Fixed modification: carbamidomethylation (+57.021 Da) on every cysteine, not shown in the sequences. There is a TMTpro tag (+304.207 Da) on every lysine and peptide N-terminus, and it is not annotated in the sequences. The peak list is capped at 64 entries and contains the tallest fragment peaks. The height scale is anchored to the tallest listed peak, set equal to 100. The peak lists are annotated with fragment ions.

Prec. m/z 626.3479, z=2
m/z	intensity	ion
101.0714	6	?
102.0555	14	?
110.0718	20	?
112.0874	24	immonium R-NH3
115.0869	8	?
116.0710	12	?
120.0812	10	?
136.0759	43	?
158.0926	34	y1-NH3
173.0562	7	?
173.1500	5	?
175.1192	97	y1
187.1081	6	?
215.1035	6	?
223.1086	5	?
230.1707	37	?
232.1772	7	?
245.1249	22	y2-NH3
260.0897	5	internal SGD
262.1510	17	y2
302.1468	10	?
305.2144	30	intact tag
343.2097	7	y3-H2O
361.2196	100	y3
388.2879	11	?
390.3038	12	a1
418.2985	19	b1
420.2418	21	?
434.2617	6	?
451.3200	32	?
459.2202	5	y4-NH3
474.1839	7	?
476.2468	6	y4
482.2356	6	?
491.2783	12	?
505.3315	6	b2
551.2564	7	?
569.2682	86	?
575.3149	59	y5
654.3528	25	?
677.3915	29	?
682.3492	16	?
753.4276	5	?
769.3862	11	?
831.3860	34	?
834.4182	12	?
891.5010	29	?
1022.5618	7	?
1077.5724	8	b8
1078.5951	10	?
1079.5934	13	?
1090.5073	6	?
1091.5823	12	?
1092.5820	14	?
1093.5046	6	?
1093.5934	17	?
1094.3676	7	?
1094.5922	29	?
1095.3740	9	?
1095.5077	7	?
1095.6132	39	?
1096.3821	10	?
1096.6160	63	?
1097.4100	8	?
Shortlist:
#1 ISGDVDVSR [almost certain]
PTMs: only the fixed ones | Elemental formula: C46[13C]7H91N13[15N]2O19 | Error: +1.7 ppm | Intensity explained: 36% | Backbone bonds with an ion: 7 of 8 | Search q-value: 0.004 | Residues the ladder does not order: G3-D4

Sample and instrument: The specimen is from Arabidopsis thaliana. Digestion: trypsin. The peptide ions were fragmented by HCD; the mass spectrometer was Q Exactive HF.